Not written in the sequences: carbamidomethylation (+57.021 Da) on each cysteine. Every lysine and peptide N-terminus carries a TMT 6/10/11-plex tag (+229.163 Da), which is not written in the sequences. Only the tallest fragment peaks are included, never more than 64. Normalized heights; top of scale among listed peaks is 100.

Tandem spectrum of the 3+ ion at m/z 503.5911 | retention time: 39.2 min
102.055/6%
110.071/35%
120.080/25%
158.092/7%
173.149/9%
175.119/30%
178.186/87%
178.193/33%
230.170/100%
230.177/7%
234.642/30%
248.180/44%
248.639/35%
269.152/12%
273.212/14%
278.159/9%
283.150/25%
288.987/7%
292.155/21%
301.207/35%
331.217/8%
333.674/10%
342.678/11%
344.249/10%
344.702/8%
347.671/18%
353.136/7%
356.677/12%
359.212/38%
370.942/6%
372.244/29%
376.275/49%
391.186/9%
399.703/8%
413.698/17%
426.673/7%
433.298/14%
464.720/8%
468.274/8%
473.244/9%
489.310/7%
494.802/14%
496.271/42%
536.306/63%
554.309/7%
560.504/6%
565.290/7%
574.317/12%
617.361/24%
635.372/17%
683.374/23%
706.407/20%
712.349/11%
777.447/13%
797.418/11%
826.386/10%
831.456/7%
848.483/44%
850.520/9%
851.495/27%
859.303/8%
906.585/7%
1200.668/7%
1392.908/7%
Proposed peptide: EHSENFCK
Match probability: 99%
Competing matches: none close
Modifications: only the fixed ones
Chemical formula: C59[13C]8H103N15[15N]2O20S
Calculated mass: 1507.7495 Da
Precursor mass error: +1.3 ppm
Explained intensity: 46%
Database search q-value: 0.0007
From protein: Serine/threonine-protein kinase MRCK beta (CDC42BPB, Q9Y5S2)
Protein positions: 648-655
Species: Homo sapiens
Neutral mass: 1507.751 Da
Matched peaks:
102.055/6% Imm-E
110.071/35% Imm-H
120.080/25% Imm-F
158.092/7% none
173.149/9% none
175.119/30% none
178.186/87% none
178.193/33% none
230.170/100% cleaved tag
230.177/7% none
234.642/30% none
248.180/44% none
248.639/35% b2++
269.152/12% none
273.212/14% none
278.159/9% none
283.150/25% b3-H2O++
288.987/7% none
292.155/21% b3++
301.207/35% none
331.217/8% a1
333.674/10% y3-NH3++
342.678/11% none
344.249/10% none
344.702/8% none
347.671/18% b4-H2O++
353.136/7% none
356.677/12% b4++
359.212/38% b1
370.942/6% none
372.244/29% none
376.275/49% y1
391.186/9% none
399.703/8% none
413.698/17% b5++
426.673/7% none
433.298/14% none
464.720/8% none
468.274/8% a2
473.244/9% none
489.310/7% none
494.802/14% none
496.271/42% b2
536.306/63% y2
554.309/7% none
560.504/6% none
565.290/7% b3-H2O
574.317/12% none
617.361/24% none
635.372/17% none
683.374/23% y3
706.407/20% none
712.349/11% b4
777.447/13% none
797.418/11% y4
826.386/10% b5
831.456/7% none
848.483/44% none
850.520/9% none
851.495/27% none
859.303/8% none
906.585/7% none
1200.668/7% none
1392.908/7% none

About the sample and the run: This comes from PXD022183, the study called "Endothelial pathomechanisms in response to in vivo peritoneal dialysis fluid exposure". Sample origin: Homo sapiens. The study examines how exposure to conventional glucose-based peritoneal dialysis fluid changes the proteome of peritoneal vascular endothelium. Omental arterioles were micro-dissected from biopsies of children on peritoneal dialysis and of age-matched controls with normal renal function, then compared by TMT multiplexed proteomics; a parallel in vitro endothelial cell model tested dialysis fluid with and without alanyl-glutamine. Micro-dissected arteriolar rings lysed in urea/thiourea/CHAPS buffer, FASP tryptic digestion, TMT 10-plex labelling, pooled, high-pH reverse-phase offline fractionation, low-pH nano-LC-MS/MS with data-dependent top-15 HCD on Orbitrap. Digestion enzyme: trypsin. Acquisition details: instrument Q Exactive, fragmentation HCD.